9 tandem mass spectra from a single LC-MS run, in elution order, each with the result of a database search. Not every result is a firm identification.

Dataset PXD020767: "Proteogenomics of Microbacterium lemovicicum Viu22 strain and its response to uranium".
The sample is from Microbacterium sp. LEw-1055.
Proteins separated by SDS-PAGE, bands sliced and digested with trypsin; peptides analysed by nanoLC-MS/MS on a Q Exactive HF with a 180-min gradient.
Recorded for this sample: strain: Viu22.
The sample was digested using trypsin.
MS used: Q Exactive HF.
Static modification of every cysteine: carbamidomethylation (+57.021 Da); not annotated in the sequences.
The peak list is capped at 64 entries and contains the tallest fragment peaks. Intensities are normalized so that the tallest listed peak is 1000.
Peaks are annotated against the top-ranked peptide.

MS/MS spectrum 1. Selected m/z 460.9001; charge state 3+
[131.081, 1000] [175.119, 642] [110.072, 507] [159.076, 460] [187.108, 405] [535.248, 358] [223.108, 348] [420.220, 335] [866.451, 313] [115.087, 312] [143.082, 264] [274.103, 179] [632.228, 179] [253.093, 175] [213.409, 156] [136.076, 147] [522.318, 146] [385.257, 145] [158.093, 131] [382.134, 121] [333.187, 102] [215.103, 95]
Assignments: 175.12 = y1 | 385.26 = y3 | 522.32 = y4 | 866.45 = y8 | 159.08 = b2 | 274.10 = b3 | 158.09 = y1-NH3 | 131.08 = a2 | 115.09 = int(AA-CO) | 143.08 = int(AA) | 187.11 = int(DV-CO) | 215.10 = int(DV) | 253.09 = int(DH) | 110.07 = imm. H
Interpretation: SADVAAAASDHPIR
Estimated confidence: highly likely, 90%
Modified residues: none
Explained intensity: 73%

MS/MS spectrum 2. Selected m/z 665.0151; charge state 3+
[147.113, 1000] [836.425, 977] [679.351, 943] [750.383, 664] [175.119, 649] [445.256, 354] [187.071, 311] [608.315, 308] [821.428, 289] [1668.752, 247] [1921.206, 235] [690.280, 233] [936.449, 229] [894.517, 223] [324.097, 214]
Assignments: 175.12 = y1 | 445.26 = y4 | 608.32 = y5 | 679.35 = y6 | 750.38 = y7 | 821.43 = y8 | 936.45 = y9 | 894.52 = b8 | 187.07 = int(DA)
Interpretation: KRQPVLGDYDAAAYAQAR
Estimated confidence: highly likely, 90%
Modified residues: none
Explained intensity: 58%

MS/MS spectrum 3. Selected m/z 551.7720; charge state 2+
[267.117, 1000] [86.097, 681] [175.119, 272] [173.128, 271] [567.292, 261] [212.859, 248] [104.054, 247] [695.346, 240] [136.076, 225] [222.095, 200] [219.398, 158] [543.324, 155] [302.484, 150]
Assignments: 175.12 = y1 | 567.29 = y5 | 695.35 = y6 | 267.12 = a2 | 86.10 = imm. L/I | 104.05 = imm. M | 136.08 = imm. Y
Interpretation: MYLQYAASR
Estimated confidence: highly likely, 90%
Modified residues: none
Explained intensity: 71%

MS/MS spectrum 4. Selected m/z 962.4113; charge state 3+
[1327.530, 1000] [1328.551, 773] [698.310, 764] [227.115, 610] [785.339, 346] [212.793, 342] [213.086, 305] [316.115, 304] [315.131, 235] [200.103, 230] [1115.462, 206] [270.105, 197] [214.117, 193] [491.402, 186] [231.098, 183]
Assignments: 227.12 = y2 | 698.31 = y7 | 785.34 = y8 | 1115.46 = y12 | 1327.53 = y14 | 200.10 = int(AQ) | 213.09 = int(PD) | 214.12 = int(AAA) | 231.10 = int(TE) | 315.13 = int(DAQ) | 316.12 = int(AED)
Interpretation: GLTEETEAAAEDAQAAPDGSADSPEGSTHA
Estimated confidence: about even, 60%

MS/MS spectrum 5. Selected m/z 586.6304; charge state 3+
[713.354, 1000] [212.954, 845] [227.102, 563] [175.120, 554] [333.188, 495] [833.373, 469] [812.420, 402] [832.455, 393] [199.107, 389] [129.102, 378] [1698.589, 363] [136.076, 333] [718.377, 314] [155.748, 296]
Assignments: 175.12 = y1 | 333.19 = y3 | 833.37 = y8 | 713.35 = b6 | 812.42 = b7
Interpretation: RGLEEQVIEAANDASR
Estimated confidence: highly likely, 90%
Modified residues: none
Explained intensity: 43%

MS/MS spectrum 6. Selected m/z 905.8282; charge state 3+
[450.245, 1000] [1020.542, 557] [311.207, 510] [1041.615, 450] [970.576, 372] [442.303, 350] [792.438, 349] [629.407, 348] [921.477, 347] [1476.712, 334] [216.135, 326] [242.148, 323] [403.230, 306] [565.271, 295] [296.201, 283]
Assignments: 450.25 = y4 | 565.27 = y5 | 792.44 = y7 | 921.48 = y8 | 1020.54 = y9 | 216.14 = b2 | 442.30 = b4 | 311.21 = b3-H2O | 242.15 = int(AGL)
Interpretation: SKLILTNEVAGLGGAGDVVEVKDGFAR
Estimated confidence: highly likely, 90%
Modified residues: none
Explained intensity: 66%

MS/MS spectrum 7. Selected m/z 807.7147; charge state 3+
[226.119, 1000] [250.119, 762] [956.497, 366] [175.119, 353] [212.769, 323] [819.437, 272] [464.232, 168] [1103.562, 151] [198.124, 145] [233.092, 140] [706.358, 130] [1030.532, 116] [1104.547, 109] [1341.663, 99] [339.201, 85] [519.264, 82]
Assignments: 175.12 = y1 | 464.23 = y4 | 706.36 = y6 | 819.44 = y7 | 956.50 = y8 | 1103.56 = y9 | 1341.66 = y11 | 250.12 = a2 | 198.12 = int(PQ-CO) | 226.12 = int(PQ) | 339.20 = int(PQL)
Interpretation: NYPQLSFDDTHFHLIEAMSR
Estimated confidence: highly likely, 90%
Modified residues: none
Explained intensity: 82%

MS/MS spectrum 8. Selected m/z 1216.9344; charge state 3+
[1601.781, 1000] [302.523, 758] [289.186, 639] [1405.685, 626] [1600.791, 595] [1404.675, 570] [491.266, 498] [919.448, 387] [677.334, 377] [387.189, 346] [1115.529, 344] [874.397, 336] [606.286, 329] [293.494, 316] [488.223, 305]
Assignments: 289.19 = y3 | 491.27 = y5 | 606.29 = y6 | 677.33 = y7 | 919.45 = y9 | 1404.68 = y13 | 1600.79 = y15 | 387.19 = y8-NH3^2 | 1405.69 = y13+i | 1601.78 = y15+i
Interpretation: LVIGTDATYAPNEFKDAAGNPVGWEIELADAMAAK
Estimated confidence: about even, 60%

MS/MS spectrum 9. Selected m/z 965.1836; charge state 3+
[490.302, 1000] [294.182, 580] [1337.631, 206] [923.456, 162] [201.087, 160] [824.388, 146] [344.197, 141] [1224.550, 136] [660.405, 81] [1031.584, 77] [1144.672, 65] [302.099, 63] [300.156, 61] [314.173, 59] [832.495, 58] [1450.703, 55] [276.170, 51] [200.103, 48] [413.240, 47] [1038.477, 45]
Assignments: 294.18 = y2 | 490.30 = y4 | 660.41 = y6 | 832.50 = y8 | 1031.58 = y10 | 1144.67 = y11 | 824.39 = b9 | 923.46 = b10 | 1038.48 = b11 | 1224.55 = b13 | 1337.63 = b14 | 1450.70 = b15 | 276.17 = y2-H2O | 200.10 = int(AQ) | 201.09 = int(AE) | 300.16 = int(EGL) | 302.10 = int(DEG) | 314.17 = int(VVD) | 344.20 = int(PVF) | 413.24 = int(EGLI)
Interpretation: SGDVASHAVVDEGLIAEVLAQATGIPVFK
Estimated confidence: highly likely, 90%
Modified residues: none
Explained intensity: 100%